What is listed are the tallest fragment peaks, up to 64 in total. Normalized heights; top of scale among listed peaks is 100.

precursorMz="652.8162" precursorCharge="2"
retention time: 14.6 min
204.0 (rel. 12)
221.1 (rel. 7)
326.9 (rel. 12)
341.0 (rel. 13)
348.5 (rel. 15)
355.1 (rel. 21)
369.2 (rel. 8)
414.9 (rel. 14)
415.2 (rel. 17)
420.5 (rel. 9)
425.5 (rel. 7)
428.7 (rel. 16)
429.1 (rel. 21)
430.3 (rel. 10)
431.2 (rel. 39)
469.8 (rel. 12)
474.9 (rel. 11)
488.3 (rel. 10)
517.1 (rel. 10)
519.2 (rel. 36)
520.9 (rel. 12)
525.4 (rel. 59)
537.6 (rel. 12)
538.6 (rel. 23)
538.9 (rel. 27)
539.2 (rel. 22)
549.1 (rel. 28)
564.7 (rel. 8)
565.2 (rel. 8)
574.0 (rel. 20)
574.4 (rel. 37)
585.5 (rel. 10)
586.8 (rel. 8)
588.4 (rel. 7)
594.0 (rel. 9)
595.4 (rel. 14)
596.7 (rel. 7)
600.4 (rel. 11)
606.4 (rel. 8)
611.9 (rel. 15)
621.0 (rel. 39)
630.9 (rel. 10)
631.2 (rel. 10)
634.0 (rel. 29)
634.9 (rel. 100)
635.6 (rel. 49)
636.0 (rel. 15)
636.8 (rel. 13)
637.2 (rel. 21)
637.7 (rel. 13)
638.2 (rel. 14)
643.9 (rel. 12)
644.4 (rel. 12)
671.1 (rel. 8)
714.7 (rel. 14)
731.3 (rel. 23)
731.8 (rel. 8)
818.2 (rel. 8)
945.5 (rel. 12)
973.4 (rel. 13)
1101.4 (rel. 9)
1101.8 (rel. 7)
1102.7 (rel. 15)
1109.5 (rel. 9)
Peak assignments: 204.0 is y2+; 431.2 is y4+; 488.3 is y5+; 731.3 is y7+; 574.4 is b5+; 973.4 is b9+; 1101.4 is b10+; 671.1 is b6-NH3+; 643.9 is prec-H2O++
Ranked matches:
1. SRSQDNEGVQGK - fairly confident, 90%
Calculated monoisotopic mass: 1303.6117 Da
Error: +4.7 ppm
Share of listed intensity explained: 15%
Cleavages seen: 5 of 11
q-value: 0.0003
Residues whose order the peaks leave open: S1-D5, N6-E7, G11-K12

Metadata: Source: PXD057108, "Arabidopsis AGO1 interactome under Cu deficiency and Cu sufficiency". The sample comes from Arabidopsis thaliana. The enzyme used for digestion was trypsin. The instrument in this experiment was Orbitrap Fusion; ions were fragmented by CID. Fragments were measured at unit resolution, so match them within 0.5 m/z.